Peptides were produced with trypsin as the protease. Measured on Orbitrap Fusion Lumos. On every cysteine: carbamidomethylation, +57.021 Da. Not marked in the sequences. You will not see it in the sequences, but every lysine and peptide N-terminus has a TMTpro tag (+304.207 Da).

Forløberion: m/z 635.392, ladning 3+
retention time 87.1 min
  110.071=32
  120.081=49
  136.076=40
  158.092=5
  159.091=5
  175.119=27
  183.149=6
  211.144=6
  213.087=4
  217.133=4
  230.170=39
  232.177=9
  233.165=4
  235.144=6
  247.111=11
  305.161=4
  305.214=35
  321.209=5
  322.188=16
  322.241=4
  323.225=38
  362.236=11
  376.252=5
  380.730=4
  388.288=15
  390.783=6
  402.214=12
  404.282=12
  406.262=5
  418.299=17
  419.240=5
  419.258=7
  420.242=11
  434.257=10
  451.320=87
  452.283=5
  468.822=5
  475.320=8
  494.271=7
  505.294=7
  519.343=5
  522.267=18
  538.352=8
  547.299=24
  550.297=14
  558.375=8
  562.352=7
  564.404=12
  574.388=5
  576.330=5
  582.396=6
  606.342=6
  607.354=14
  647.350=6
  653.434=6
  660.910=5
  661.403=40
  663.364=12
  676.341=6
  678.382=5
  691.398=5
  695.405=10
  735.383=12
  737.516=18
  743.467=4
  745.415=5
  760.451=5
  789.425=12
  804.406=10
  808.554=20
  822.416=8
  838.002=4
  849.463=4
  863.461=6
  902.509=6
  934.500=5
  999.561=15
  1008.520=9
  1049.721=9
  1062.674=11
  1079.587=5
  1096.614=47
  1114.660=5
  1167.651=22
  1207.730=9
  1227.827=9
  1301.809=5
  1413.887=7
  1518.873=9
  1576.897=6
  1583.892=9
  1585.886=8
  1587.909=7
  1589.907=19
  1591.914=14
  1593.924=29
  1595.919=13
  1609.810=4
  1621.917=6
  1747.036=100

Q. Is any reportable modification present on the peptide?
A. No, there is none to report.

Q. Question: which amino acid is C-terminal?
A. Arginine (R)

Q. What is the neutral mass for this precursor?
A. Mass (neutral) 1903.154 Da, computed as (m/z − 1.00728) × 3.

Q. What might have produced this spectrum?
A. KAPPLLEGAPFR
Chance of being right: 0.99
Also possible: -

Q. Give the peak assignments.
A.
120.081 → imm F
1096.614 → y10
305.214 → intact tag
175.119 → y1
547.299 → y5
1167.651 → y11
808.554 → b2
737.516 → b1
322.188 → y2
999.561 → y9
789.425 → y7
402.214 → y3-NH3
558.375 → b5++
902.509 → y8
676.341 → y6
1079.587 → y10-NH3
158.092 → y1-NH3
419.240 → y3
305.161 → y2-NH3
743.467 → b9++

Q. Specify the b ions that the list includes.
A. b1, b2, b5 and b9.

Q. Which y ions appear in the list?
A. y1, y2, y3, y5, y6, y7, y8, y9, y10 and y11.

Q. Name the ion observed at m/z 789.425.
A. The peak at m/z 789.425 is y7: the last 7 residues (LEGAPFR), charge 1+.